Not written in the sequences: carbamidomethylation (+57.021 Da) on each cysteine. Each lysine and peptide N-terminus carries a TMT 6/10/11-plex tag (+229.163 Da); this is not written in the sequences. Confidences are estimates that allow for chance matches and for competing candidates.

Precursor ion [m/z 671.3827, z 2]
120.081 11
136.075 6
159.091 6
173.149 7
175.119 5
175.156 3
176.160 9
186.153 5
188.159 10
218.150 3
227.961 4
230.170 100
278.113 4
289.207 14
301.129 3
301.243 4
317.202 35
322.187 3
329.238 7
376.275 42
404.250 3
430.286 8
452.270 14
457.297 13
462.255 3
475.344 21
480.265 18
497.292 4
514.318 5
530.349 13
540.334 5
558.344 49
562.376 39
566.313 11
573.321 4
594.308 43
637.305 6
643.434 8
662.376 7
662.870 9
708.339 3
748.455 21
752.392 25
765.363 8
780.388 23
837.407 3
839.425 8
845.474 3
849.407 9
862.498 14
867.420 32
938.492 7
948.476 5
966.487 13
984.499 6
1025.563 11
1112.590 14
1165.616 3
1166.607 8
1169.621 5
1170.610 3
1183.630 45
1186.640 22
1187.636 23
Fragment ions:
m/z 376.275: y1
m/z 475.344: y2
m/z 562.376: y3
m/z 748.455: y4
m/z 862.498: y5
m/z 1025.563: y6
m/z 317.202: b1
m/z 480.265: b2
m/z 594.308: b3
m/z 780.388: b4
m/z 867.420: b5
m/z 966.487: b6
m/z 845.474: y5-NH3
m/z 462.255: b2-H2O
m/z 849.407: b5-H2O
m/z 948.476: b6-H2O
m/z 289.207: a1
m/z 452.270: a2
m/z 566.313: a3
m/z 752.392: a4
m/z 839.425: a5
m/z 938.492: a6
m/z 662.376: p-H2O 2+
m/z 662.870: p-NH3 2+
m/z 278.113: internal-YN
m/z 301.129: internal-NW
m/z 136.075: Imm-Y
m/z 159.091: Imm-W
m/z 230.170: cleaved tag
Assignment: SYNWSVK - very strong, 99%
Monoisotopic mass: 1340.7494 Da | Precursor error: +1.1 ppm | Matched intensity: 62% | Precursor neutral mass: 1340.751 Da

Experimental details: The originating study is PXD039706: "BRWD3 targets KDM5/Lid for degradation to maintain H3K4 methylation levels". Species sampled: Drosophila melanogaster. Experimental condition: material: embryos; time: 18-24 h after egg laying; extract: anti-HA immunoprecipitation; mixed conditions: BRWD3-HA IP and Oregon-R control IP, 3 replicates each. The proteins had been digested by trypsin. Fragmentation was carried out by HCD, with Orbitrap Fusion as the instrument.